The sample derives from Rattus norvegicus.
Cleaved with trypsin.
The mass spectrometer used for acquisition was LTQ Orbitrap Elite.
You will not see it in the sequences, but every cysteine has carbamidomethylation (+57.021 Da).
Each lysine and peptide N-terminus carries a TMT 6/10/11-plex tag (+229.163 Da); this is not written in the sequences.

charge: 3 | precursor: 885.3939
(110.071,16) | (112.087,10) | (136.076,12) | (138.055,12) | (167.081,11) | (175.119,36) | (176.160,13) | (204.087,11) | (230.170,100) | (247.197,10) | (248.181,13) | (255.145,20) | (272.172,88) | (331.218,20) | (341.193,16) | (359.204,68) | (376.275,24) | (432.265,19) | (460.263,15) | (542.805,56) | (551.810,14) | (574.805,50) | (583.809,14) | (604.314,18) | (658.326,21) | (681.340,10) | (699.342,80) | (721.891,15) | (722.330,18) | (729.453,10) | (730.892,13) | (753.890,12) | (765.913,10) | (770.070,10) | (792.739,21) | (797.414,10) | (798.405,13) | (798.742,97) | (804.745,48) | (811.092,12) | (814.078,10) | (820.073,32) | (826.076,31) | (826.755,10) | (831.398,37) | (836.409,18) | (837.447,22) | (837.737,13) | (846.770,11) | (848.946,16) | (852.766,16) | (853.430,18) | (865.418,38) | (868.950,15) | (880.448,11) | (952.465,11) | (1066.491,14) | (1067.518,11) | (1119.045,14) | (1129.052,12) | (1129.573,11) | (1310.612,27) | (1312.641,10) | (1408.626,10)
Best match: TEM[Oxidation]DKS[Phospho]PFNSPS[Phospho]PQDSPR
Conf.: 0.98
Mass error: +2.3 ppm
Share of listed intensity explained: 44%
Cleavages seen: 7 of 17
Source protein: Nuclear factor 1 (Nfic, A0A8I5Y8C6)
Organism: Rattus norvegicus
Stretches of unproven order: M3-D4, K5-S12, P13-D15
Annotated peaks: 175.119 is y(1), 272.172 is y(2), 359.204 is y(3), 699.342 is y(6), 331.218 is b(1), 460.263 is b(2), 722.330 is b(4), 255.145 is y(2)-NH3, 341.193 is y(3)-H2O, 865.418 is y(8)-H3PO4, 1066.491 is y(10)-H3PO4, 1310.612 is y(12)-H3PO4, 658.326 is b(4)-CH4SO, 574.805 is b(6)-H3PO4++, 753.890 is b(9)-H3PO4++, 432.265 is a(2), 112.087 is imm R-NH3, 230.170 is cleaved tag